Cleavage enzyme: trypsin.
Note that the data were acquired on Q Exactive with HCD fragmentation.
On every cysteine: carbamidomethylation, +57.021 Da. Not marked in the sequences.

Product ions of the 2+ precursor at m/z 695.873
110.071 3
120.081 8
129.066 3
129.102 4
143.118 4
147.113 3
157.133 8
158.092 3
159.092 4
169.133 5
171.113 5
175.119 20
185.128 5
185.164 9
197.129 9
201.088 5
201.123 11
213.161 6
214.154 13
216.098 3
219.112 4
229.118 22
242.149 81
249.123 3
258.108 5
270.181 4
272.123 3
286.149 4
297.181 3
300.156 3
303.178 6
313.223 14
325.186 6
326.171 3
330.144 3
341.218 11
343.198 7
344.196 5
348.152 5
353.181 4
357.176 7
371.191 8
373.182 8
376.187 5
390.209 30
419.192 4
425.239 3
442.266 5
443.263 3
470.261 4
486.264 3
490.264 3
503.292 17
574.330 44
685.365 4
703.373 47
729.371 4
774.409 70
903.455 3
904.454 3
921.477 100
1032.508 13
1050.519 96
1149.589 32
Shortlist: {"AGIVEFAEALSQR": "99%"}
PTMs: none
Explained intensity: 88%
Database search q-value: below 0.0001
Order not fixed by the main ion series: A1-G2
Ion assignments: y1+ (175.119) | y2+ (303.178) | y3+ (390.209) | y4+ (503.292) | y5+ (574.330) | y6+ (703.373) | y7+ (774.409) | y8+ (921.477) | y9+ (1050.519) | y10+ (1149.589) | b2+ (129.066) | b3+ (242.149) | b4+ (341.218) | b5+ (470.261) | y1-NH3+ (158.092) | y2-NH3+ (286.149) | y3-NH3+ (373.182) | y4-NH3+ (486.264) | y6-H2O+ (685.365) | y8-NH3+ (904.454) | y9-H2O+ (1032.508) | a3+ (214.154) | a4+ (313.223) | a5+ (442.266) | internal GI-CO (143.118) | internal AL-CO (157.133) | internal GI (171.113) | internal AL (185.128) | internal IV-CO (185.164) | internal AE (201.088) | internal LS (201.123) | internal IV (213.161) | internal SQ (216.098) | internal FA (219.112) | internal VE (229.118) | internal GIV (270.181) | internal AEA (272.123) | internal VEF (376.187) | internal FAEA (419.192) | imm. F (120.081)